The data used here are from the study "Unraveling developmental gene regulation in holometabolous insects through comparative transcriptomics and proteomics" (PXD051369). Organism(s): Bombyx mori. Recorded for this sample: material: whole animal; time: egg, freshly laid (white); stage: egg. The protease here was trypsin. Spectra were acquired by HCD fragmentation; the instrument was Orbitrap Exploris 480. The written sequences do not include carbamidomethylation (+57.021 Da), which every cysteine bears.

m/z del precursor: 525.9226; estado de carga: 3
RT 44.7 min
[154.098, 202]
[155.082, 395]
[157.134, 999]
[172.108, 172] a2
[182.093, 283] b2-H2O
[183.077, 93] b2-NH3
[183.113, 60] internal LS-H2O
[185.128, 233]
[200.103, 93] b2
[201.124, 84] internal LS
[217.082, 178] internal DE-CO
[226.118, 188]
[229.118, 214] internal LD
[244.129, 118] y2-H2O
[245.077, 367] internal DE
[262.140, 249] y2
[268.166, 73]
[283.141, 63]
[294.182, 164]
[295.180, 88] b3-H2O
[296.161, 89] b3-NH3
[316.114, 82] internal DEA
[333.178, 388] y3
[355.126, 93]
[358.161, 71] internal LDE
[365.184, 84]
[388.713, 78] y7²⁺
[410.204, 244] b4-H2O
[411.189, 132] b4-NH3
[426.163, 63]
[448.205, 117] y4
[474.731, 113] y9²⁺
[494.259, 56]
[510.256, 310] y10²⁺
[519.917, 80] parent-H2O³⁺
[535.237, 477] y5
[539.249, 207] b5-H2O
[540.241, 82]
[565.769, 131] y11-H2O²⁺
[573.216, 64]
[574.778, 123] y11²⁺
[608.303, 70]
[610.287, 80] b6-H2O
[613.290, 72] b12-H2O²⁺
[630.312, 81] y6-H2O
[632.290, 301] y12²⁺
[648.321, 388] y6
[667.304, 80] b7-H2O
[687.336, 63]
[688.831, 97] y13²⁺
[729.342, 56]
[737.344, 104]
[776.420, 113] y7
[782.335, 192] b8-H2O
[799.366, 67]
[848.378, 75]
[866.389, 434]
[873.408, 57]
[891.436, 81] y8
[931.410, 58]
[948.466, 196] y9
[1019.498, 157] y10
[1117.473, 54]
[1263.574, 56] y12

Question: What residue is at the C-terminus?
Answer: Lysine, symbol K.

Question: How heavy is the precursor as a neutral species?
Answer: Applying (m/z − 1.00728) × 3 yields 1574.746 Da.

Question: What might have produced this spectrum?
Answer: QALDEAGDKLSDADK [0.99]
Probably co-isolated: AIEENAEFK/2 at m/z 525.76, with b2 185.128, y2 294.182, y4 494.259, y5 608.303, y6 737.344, y7 866.389